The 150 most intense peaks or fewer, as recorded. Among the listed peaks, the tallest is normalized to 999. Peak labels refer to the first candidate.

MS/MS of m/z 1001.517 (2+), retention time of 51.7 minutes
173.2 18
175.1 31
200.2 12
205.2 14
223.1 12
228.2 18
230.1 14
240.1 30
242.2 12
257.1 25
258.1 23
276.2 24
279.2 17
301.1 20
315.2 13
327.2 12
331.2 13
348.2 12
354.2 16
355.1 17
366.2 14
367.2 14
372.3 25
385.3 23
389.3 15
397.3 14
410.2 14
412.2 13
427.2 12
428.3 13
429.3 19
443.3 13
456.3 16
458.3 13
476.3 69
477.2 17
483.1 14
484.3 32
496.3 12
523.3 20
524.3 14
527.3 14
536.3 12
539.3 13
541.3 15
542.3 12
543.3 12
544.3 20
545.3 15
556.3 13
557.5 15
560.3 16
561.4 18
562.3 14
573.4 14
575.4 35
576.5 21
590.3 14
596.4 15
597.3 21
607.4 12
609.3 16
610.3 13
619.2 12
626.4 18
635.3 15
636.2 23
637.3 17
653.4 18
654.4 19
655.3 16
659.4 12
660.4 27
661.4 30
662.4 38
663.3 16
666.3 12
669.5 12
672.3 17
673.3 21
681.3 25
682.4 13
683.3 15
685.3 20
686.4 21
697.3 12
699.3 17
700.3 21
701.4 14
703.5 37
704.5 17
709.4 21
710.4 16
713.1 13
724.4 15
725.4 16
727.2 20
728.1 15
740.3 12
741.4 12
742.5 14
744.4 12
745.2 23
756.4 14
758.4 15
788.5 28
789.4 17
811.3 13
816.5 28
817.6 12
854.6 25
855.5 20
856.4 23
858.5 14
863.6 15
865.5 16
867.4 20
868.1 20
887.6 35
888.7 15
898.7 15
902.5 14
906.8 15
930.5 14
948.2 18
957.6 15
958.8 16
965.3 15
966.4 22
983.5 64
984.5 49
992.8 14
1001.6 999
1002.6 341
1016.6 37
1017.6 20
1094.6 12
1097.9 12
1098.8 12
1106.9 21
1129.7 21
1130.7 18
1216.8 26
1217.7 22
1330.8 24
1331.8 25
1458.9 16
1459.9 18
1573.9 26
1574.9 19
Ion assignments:
y2 276.2
y3 389.3
y4 476.3
y5 575.4
y6 703.5
y7 816.5
y8 887.6
y9 1016.6
y10 1129.7
y11 1216.8
y12 1330.8
y13 1458.9
y14 1573.9
b2 173.2
b3 301.1
b4 429.3
b5 544.3
b6 672.3
y4-H2O 458.3
b4-NH3 412.2
b5-NH3 527.3
b6-H2O 654.4
b8-NH3 856.4
a7 758.4
p-H2O^2 992.8
y4 13C 477.2
y6 13C 704.5
y7 13C 817.6
y8 13C 888.7
y9 13C 1017.6
y10 13C 1130.7
y11 13C 1217.7
y12 13C 1331.8
y14 13C 1574.9
Proposed peptides: {"TAQQDQNSLEALQVSIEK": "firm"}
Monoisotopic mass: 2001.0015 Da
Explained intensity: 19%
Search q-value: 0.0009
From protein: Uncharacterized protein (Tb03.1J15.780, Q57XV1)
Position in protein: 795-812
Species: Trypanosoma brucei
Precursor neutral mass: 2001.019 Da
Order not fixed by the main ion series: T1-A2, E17-K18

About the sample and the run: The biological material was derived from Trypanosoma brucei. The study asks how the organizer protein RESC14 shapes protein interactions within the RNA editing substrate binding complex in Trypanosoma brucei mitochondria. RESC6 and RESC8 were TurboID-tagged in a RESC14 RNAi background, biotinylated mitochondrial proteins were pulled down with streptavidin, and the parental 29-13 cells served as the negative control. Sample details: strain: procyclic form 29-13; material: mitochondrial extract; extract: streptavidin pulldown of biotinylated proteins; genotype: RESC8-TurboID, RESC14 RNAi. Digested with trypsin. Setup: Orbitrap Fusion Lumos, HCD. Fragment masses are of low resolution, good to about 0.5 m/z.